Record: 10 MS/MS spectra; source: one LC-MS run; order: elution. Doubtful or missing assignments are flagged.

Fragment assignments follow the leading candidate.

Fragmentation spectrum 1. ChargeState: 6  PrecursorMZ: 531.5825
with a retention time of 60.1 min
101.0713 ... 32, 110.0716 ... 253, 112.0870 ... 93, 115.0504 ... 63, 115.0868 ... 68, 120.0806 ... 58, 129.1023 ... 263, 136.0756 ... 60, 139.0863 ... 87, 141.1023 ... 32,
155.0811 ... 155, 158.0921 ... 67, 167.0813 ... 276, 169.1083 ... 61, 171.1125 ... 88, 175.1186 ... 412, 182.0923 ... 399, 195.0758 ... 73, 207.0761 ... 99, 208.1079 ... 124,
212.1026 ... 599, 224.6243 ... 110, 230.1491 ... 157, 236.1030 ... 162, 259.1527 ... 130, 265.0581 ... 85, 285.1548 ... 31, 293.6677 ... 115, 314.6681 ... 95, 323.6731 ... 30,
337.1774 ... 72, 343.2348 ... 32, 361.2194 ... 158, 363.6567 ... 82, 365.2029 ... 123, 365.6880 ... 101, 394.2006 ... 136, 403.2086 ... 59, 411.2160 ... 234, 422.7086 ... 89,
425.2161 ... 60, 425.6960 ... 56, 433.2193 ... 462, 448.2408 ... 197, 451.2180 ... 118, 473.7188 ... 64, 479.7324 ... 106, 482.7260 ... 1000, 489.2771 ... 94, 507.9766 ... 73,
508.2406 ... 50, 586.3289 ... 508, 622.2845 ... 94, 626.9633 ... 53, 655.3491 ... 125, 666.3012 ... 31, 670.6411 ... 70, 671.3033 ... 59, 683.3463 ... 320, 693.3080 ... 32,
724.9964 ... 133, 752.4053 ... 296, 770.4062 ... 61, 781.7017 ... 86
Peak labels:
175.1186  y1
337.1774  y8++
365.6880  y9++
394.2006  y10++
422.7086  y11++
451.2180  y12++
479.7324  y13++
508.2406  y14++
622.2845  y18++
626.9633  y24+++
670.6411  y25+++
724.9964  y26+++
781.7017  y28+++
365.2029  b3
158.0921  y1-NH3
448.2408  b4-H3PO4
224.6243  b4-H3PO4++
323.6731  b6-H3PO4++
363.6567  b6-H2O++
110.0716  Imm-H
112.0870  Imm-R-NH3
136.0756  Imm-Y
Best candidate: RAHT(+79.97)PTPGIYMGRPTHSGGGGGGGGGGGGGGGGRR with an M+1 precursor - 80%; or RAHTPT(+79.97)PGIYMGRPTHSGGGGGGGGGGGGGGGGRR with an M+1 precursor - 10%
Protein's organism: Homo sapiens

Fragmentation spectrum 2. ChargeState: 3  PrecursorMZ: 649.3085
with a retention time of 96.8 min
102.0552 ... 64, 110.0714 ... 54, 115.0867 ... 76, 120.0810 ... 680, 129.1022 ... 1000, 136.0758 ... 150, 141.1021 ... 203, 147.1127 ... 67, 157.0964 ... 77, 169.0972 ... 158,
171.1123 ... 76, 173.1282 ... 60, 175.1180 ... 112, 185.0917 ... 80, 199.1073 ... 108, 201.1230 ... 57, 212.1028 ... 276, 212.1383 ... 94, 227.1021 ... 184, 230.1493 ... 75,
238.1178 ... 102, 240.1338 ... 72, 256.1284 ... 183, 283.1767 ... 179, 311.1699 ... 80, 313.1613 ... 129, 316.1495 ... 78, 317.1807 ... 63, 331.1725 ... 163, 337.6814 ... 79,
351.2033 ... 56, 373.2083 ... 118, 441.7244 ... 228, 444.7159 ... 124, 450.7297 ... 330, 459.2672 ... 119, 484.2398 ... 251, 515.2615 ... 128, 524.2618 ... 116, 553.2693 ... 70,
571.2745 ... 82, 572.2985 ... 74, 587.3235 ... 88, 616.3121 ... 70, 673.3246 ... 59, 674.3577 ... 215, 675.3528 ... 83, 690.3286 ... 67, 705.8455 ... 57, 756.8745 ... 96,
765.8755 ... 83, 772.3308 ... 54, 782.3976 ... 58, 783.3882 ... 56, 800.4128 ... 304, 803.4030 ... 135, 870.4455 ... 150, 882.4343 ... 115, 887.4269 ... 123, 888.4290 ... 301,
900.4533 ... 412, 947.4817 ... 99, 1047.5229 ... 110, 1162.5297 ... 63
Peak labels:
175.1180  y1
772.3308  y6
230.1493  b2
317.1807  b3
572.2985  b6
800.4128  b8
947.4817  b9
331.1725  y3-H3PO4
459.2672  y4-H3PO4
587.3235  y5-H3PO4
674.3577  y6-H3PO4
337.6814  y6-H3PO4++
803.4030  y7-H3PO4
900.4533  y8-H3PO4
450.7297  y8-H3PO4++
1047.5229  y9-H3PO4
524.2618  y9-H3PO4++
765.8755  y14-H3PO4++
212.1383  b2-H2O
199.1073  b4-NH3++
782.3976  b8-H2O
783.3882  b8-NH3
616.3121  parent-H3PO4+++
141.1021  int. PA-CO
157.0964  int. SP-CO
169.0972  int. PA
173.1282  int. SL-CO
185.0917  int. SP
201.1230  int. SL
227.1021  int. PE
238.1178  int. SPA-H2O
256.1284  int. SPA
316.1495  int. SLD
484.2398  int. PASLD
102.0552  Imm-E
120.0810  Imm-F
Best candidate: KTSPASLDFPESQKS(+79.97)SR with an M+1 precursor - 50%; or KTSPASLDFPESQKSS(+79.97)R with an M+1 precursor - 50%
Protein's organism: Homo sapiens

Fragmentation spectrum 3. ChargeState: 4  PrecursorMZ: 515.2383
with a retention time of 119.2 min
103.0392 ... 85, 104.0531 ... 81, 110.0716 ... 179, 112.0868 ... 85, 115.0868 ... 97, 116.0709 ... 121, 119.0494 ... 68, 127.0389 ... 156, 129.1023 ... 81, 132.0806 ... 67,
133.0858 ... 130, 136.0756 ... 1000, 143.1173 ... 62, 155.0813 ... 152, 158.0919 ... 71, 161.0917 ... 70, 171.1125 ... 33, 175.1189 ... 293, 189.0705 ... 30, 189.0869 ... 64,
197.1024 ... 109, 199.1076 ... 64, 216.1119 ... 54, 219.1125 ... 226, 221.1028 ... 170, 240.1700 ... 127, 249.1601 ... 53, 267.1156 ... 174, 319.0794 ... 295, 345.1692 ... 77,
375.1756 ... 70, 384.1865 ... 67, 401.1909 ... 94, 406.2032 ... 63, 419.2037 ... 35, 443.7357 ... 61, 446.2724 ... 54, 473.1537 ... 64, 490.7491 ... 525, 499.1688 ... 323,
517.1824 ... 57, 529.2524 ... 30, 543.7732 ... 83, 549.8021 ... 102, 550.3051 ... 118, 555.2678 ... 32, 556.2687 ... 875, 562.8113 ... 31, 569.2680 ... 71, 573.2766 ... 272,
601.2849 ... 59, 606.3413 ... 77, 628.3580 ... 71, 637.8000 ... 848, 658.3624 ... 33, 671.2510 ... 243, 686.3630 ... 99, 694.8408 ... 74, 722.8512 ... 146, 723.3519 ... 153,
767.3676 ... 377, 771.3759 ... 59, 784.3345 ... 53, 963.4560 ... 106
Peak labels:
175.1189  y1
406.2032  y4
569.2680  y5
767.3676  y7
384.1865  y7++
490.7491  y9++
556.2687  y10++
637.8000  y11++
722.8512  y13++
771.3759  y14++
319.0794  b2
517.1824  b4
671.2510  b6
784.3345  b7
158.0919  y1-NH3
963.4560  y9-NH3
221.1028  b2-H3PO4
419.2037  b4-H3PO4
499.1688  b4-H2O
573.2766  b6-H3PO4
686.3630  b7-H3PO4
143.1173  int. GI-CO
155.0813  int. PG
171.1125  int. GI
189.0705  int. MG
199.1076  int. PT
345.1692  int. MGR
104.0531  Imm-M
110.0716  Imm-H
112.0868  Imm-R-NH3
136.0756  Imm-Y
723.3519  y13++ isotope
Best candidate: HT(+79.97)PTPGIYMGRPTYGSSR - 99%
Precursor mass error: +2.5 ppm
Protein's organism: Homo sapiens

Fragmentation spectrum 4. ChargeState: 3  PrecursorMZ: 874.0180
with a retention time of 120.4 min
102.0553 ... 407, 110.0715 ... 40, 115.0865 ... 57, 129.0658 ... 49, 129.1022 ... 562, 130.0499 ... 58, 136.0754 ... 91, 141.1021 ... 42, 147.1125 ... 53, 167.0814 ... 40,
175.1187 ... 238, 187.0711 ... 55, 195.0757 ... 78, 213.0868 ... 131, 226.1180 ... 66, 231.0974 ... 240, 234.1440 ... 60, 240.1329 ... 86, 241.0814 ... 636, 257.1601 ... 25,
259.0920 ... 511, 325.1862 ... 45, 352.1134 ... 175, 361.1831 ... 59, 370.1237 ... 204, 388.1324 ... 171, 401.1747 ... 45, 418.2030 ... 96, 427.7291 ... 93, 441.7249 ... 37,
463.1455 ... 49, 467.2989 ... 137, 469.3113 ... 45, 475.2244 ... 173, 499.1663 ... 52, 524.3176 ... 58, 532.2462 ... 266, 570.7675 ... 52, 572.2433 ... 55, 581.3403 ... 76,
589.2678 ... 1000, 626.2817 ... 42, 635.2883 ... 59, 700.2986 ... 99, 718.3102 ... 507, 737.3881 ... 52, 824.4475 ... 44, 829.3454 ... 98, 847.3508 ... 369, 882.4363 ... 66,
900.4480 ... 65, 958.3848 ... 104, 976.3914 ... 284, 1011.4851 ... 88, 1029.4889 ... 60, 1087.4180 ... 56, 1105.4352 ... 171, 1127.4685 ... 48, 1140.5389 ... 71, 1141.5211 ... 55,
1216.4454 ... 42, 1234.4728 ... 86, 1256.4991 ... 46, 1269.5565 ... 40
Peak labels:
175.1187  y1
361.1831  y3
418.2030  y4
475.2244  y5
532.2462  y6
589.2678  y7
718.3102  y8
847.3508  y9
976.3914  y10
1105.4352  y11
1234.4728  y12
257.1601  b3
467.2989  b5
524.3176  b6
581.3403  b7
1127.4685  b11
401.1747  y4-NH3
572.2433  y7-NH3
700.2986  y8-H2O
829.3454  y9-H2O
958.3848  y10-H2O
1087.4180  y11-H2O
240.1329  b3-NH3
737.3881  b9-H3PO4
900.4480  b10-H3PO4
1029.4889  b11-H3PO4
129.0658  int. AG
187.0711  int. EG
226.1180  int. AGP
231.0974  int. EE-CO
241.0814  int. EE-H2O
259.0920  int. EE
325.1862  int. GPLG
370.1237  int. EEE-H2O
388.1324  int. EEE
102.0553  Imm-E
136.0754  Imm-Y
Best candidate: KAGPLGGS(+79.97)SYEEEEEEEEGGGGGER with an M+1 precursor - 55%; or KAGPLGGSS(+79.97)YEEEEEEEEGGGGGER with an M+1 precursor - 40%
Protein's organism: Homo sapiens

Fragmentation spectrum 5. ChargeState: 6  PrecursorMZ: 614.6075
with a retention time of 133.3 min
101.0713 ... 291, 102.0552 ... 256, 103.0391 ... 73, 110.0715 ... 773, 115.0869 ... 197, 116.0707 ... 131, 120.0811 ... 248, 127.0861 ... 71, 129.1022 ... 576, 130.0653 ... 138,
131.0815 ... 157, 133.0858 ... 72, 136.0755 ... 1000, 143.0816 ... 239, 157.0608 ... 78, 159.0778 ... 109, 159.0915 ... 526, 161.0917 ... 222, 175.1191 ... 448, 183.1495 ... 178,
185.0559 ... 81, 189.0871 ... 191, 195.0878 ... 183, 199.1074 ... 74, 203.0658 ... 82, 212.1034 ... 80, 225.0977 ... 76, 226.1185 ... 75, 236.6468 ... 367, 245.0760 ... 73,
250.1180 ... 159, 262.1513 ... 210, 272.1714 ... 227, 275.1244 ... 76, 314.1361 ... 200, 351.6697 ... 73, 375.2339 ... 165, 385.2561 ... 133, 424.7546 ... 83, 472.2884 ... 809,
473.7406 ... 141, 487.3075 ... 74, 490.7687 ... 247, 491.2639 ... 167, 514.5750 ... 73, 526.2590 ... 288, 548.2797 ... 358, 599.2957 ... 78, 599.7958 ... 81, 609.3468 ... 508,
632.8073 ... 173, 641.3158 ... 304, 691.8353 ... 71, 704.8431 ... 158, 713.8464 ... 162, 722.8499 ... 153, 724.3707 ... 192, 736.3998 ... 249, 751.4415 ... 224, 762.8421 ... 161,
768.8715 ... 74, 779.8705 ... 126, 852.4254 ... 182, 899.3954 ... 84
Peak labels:
175.1191  y1
262.1513  y2
375.2339  y3
472.2884  y4
236.6468  y4++
609.3468  y5
724.3707  y6
852.4254  y7
490.7687  y8++
548.2797  y9++
641.3158  y10++
722.8499  y11++
779.8705  y12++
632.8073  y10-NH3++
713.8464  y11-H2O++
351.6697  b7-H3PO4++
899.3954  b17-H3PO4++
131.0815  int. SA-CO
159.0778  int. SA
161.0917  int. TS-CO
185.0559  int. SD-H2O
189.0871  int. TS
195.0878  int. GH
203.0658  int. SD
245.0760  int. DE
275.1244  int. HH
101.0713  Imm-Q
102.0552  Imm-E
110.0715  Imm-H
136.0755  Imm-Y
159.0915  Imm-W
Best candidate: IGHHS(+79.97)TSDDSSAYRSVDEVNYWDKQDHPISR with an M+1 precursor - 30%; or IGHHSTS(+79.97)DDSSAYRSVDEVNYWDKQDHPISR with an M+1 precursor - 25%; or IGHHST(+79.97)SDDSSAYRSVDEVNYWDKQDHPISR with an M+1 precursor - 10%; or IGHHSTSDDS(+79.97)SAYRSVDEVNYWDKQDHPISR with an M+1 precursor - 10%

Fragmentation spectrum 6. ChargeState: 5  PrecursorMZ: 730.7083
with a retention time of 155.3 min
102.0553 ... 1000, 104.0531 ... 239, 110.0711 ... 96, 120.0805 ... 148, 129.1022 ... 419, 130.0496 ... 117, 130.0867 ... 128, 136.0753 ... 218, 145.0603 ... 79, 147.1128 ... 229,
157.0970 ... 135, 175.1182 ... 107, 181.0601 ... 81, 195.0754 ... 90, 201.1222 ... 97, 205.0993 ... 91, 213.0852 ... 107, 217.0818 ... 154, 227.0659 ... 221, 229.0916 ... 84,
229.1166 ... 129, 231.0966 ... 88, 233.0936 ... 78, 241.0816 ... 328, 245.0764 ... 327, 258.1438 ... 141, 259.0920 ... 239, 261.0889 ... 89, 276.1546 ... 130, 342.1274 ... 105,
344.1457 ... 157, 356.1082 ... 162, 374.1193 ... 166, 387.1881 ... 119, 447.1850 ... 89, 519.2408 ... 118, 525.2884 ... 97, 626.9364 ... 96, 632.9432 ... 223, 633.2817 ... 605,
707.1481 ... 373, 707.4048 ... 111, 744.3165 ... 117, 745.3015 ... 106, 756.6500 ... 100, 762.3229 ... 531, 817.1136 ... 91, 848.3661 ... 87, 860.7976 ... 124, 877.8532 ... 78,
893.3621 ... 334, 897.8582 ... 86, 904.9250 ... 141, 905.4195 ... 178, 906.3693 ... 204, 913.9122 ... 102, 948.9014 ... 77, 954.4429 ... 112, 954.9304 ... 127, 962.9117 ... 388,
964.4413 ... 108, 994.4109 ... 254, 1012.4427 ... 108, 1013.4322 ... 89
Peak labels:
147.1128  y1
276.1546  y2
519.2408  y4
633.2817  y5
762.3229  y6
893.3621  y7
447.1850  y7++
994.4109  y8
145.0603  b2
877.8532  b15++
906.3693  b16++
962.9117  b17++
1012.4427  b18++
756.6500  b20+++
129.1022  y1-H2O
130.0867  y1-NH3
258.1438  y2-H2O
387.1881  y3-H2O
744.3165  y6-H2O
745.3015  y6-NH3
897.8582  b16-NH3++
201.1222  int. VE-CO
205.0993  int. TM-CO
213.0852  int. ET-H2O
217.0818  int. ED-CO
227.0659  int. ED-H2O
229.0916  int. NN
229.1166  int. VE
231.0966  int. ET
233.0936  int. TM
241.0816  int. EE-H2O
245.0764  int. ED
259.0920  int. EE
261.0889  int. ME
344.1457  int. VED
356.1082  int. EDE-H2O
374.1193  int. EDE
102.0553  Imm-E
104.0531  Imm-M
110.0711  Imm-H
136.0753  Imm-Y
Best candidate: SGSS(+79.97)PKWTHDKYQGDGIVEDEEETMENNEEK with an M+1 precursor - 65%; or SGS(+79.97)SPKWTHDKYQGDGIVEDEEETMENNEEK with an M+1 precursor - 15%; or SGSSPKWT(+79.97)HDKYQGDGIVEDEEETMENNEEK with an M+1 precursor - 5%
Protein's organism: Homo sapiens

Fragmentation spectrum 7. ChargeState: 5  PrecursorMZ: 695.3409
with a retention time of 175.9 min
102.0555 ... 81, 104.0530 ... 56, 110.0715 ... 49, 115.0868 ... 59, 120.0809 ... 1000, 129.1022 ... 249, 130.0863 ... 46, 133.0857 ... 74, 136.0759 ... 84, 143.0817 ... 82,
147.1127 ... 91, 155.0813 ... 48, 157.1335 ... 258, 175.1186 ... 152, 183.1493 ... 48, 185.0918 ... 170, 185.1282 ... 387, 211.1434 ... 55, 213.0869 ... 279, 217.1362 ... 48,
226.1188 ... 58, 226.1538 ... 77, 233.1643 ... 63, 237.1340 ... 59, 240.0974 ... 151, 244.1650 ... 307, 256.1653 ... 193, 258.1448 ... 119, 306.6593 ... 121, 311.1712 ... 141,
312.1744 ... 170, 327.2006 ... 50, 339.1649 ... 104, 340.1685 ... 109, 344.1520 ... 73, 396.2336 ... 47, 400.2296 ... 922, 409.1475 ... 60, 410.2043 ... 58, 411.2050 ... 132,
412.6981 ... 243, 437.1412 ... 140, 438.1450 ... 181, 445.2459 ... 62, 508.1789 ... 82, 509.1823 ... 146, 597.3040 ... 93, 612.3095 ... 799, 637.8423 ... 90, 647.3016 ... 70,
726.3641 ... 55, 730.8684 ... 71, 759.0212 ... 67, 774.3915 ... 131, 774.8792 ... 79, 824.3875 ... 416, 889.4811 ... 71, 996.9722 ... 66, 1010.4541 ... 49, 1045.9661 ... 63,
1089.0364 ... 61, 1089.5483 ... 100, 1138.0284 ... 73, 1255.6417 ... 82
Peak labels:
175.1186  y1
400.2296  y3
612.3095  y5
306.6593  y5++
824.3875  y7
412.6981  y7++
185.1282  b2
256.1653  b3
327.2006  b4
996.9722  b18++
1138.0284  b21++
759.0212  b21+++
1089.5483  y19-H2O++
1089.0364  b21-H3PO4++
157.1335  a2
115.0868  int. AA-CO
143.0817  int. AA
155.0813  int. GP
183.1493  int. LP-CO
185.0918  int. PD-CO
211.1434  int. LP
213.0869  int. PD
226.1188  int. PQ
102.0555  Imm-E
120.0809  Imm-F
Best candidate: LAAAEETAVS(+79.97)PRKS(+79.97)PRPAGPQLFLPDPDPQR with an M+1 precursor - 55%; or LAAAEET(+79.97)AVS(+79.97)PRKSPRPAGPQLFLPDPDPQR with an M+1 precursor - 15%; or LAAAEET(+79.97)AVSPRKS(+79.97)PRPAGPQLFLPDPDPQR with an M+1 precursor - 10%
Protein's organism: Homo sapiens

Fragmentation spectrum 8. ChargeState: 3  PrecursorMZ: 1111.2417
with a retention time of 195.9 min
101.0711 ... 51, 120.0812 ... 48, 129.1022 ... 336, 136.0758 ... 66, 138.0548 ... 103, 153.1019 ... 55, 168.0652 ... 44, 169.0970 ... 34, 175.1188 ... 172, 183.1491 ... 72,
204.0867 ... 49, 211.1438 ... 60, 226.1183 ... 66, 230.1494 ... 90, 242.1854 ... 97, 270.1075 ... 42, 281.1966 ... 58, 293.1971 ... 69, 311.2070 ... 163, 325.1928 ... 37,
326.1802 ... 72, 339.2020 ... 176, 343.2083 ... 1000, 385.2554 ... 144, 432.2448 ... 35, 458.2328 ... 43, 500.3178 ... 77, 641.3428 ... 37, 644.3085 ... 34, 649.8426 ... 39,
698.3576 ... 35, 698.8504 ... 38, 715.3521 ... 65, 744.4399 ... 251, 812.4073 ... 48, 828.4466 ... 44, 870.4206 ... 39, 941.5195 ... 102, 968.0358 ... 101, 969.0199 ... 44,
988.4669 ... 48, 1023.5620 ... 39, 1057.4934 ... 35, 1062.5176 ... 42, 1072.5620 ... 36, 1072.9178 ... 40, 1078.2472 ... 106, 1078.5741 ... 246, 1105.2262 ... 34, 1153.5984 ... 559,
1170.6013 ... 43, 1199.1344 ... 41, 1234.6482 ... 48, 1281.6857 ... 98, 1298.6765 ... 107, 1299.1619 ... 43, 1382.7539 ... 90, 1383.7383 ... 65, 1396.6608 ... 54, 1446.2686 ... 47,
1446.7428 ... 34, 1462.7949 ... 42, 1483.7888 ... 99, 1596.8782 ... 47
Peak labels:
175.1188  y1
343.2083  y3
458.2328  y4
644.3085  y5
715.3521  y6
828.4466  y7
941.5195  y8
1153.5984  y10
1281.6857  y11
641.3428  y11++
1382.7539  y12
1483.7888  y13
1596.8782  y14
1199.1344  y21++
1234.6482  y22++
1299.1619  y23++
242.1854  b2
1396.6608  b12
326.1802  y3-NH3
1023.5620  y18-H2O++
311.2070  b3-H3PO4
1170.6013  b11-H3PO4
1298.6765  b12-H3PO4
649.8426  b12-H3PO4++
698.3576  b13-H3PO4++
1446.2686  b26-H3PO4++
1078.5741  parent-H3PO4+++
1105.2262  parent-H2O+++
169.0970  int. PA
183.1491  int. PL-CO
211.1438  int. PL
226.1183  int. QP
230.1494  int. TK
339.2020  int. QPL
101.0711  Imm-Q
120.0812  Imm-F
Best candidate: KLS(+79.97)PTKEAFGEQPLQ(+0.98)LTTKPDLLAWDPAR - 70%; or KLS(+79.97)PTKEAFGEQPLQLTTKPDLLAWDPAR with an M+1 precursor - 15%
Protein's organism: Homo sapiens

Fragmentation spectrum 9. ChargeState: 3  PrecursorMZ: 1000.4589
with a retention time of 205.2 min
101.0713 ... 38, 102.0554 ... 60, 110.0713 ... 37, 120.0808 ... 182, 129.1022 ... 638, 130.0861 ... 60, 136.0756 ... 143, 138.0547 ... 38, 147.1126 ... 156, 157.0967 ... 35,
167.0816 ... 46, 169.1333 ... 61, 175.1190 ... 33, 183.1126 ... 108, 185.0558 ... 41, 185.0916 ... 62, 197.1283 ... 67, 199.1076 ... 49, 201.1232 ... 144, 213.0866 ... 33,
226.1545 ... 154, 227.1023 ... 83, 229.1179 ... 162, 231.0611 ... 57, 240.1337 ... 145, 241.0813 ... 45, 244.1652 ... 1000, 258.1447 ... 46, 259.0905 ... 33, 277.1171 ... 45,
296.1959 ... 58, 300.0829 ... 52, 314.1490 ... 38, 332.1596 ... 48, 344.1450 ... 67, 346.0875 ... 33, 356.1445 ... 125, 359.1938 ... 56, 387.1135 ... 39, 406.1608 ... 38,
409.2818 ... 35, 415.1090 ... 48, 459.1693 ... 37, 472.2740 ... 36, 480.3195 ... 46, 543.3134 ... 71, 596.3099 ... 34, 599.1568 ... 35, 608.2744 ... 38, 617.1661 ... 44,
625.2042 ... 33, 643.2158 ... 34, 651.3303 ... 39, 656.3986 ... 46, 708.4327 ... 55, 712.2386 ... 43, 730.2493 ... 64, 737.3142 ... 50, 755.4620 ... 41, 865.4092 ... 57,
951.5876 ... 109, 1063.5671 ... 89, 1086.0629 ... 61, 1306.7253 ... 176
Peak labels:
147.1126  y1
244.1652  y2
359.1938  y3
472.2740  y4
543.3134  y5
656.3986  y6
755.4620  y7
951.5876  y9
1306.7253  y12
1086.0629  y19++
229.1179  b2
344.1450  b3
459.1693  b4
129.1022  y1-H2O
130.0861  y1-NH3
226.1545  y2-H2O
643.2158  b6-H2O
730.2493  b7-H3PO4
201.1232  a2
157.0967  int. PS-CO
167.0816  int. PS-H2O
169.1333  int. PV-CO
185.0916  int. PS
197.1283  int. PV
199.1076  int. PE-CO
213.0866  int. DP
227.1023  int. PE
231.0611  int. DD
240.1337  int. EK-H2O
241.0813  int. EE-H2O
258.1447  int. EK
259.0905  int. EE
277.1171  int. FE
296.1959  int. PVV
314.1490  int. PSF-H2O
332.1596  int. PSF
346.0875  int. DDD
356.1445  int. PEE
406.1608  int. FEE
409.2818  int. PVVL
480.3195  int. PVVLA
608.2744  int. PSFFE
651.3303  int. PEEPVV
737.3142  int. PSFFEE
102.0554  Imm-E
120.0808  Imm-F
Best candidate: LDDDSDS(+79.97)PSFFEEKPEEPVVLALDPK with an M+1 precursor - 75%; or LDDDS(+79.97)DSPSFFEEKPEEPVVLALDPK with an M+1 precursor - 20%
Protein's organism: Homo sapiens

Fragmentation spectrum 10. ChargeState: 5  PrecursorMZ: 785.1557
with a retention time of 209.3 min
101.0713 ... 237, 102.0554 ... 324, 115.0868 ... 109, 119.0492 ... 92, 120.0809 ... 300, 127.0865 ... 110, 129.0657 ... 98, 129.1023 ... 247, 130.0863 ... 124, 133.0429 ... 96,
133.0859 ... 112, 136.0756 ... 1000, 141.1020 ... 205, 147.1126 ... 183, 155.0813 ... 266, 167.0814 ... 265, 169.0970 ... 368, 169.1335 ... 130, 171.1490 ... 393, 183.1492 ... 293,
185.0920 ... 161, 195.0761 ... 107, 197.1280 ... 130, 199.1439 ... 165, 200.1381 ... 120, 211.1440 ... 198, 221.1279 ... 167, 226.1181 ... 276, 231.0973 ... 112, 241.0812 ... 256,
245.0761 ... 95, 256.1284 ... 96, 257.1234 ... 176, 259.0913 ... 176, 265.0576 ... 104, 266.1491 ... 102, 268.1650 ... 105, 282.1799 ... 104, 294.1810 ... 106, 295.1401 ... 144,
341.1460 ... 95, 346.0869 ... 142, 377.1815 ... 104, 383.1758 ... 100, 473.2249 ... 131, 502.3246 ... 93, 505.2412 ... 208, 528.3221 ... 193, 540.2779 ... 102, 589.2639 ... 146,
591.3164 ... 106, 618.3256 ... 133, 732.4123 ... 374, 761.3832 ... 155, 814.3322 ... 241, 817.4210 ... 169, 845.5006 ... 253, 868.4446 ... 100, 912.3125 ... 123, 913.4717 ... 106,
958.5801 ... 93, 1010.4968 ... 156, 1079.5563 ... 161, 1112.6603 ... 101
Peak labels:
147.1126  y1
502.3246  y4
732.4123  y6
845.5006  y7
958.5801  y8
528.3221  y9++
1112.6603  y10
377.1815  b3
505.2412  b4
618.3256  b5
129.1023  y1-H2O
130.0863  y1-NH3
1010.4968  y18-H2O++
221.1279  a2
226.1181  int. AGP
256.1284  int. PSA
268.1650  int. GPL
341.1460  int. PQD
346.0869  int. DDD
473.2249  int. LTEE
101.0713  Imm-Q
102.0554  Imm-E
120.0809  Imm-F
136.0756  Imm-Y
Best candidate: TFQQIQEEEDDDYPGSYS(+79.97)PQDPSAGPLLTEELIK with an M+2 precursor - 30%; or TFQQIQEEEDDDYPGSY(+79.97)SPQDPSAGPLLTEELIK with an M+2 precursor - 25%; or TFQQIQEEEDDDY(+79.97)PGSYSPQDPSAGPLLTEELIK with an M+2 precursor - 20%; or TFQQIQEEEDDDYPGS(+79.97)YSPQDPSAGPLLTEELIK with an M+2 precursor - 5%

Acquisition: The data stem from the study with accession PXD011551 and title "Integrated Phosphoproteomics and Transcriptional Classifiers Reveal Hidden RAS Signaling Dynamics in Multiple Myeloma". The sample derives from Homo sapiens. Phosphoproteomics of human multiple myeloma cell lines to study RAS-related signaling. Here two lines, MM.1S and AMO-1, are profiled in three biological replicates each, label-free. Protease for the digest: trypsin. Mass spectrometer Q Exactive Plus, fragmentation HCD.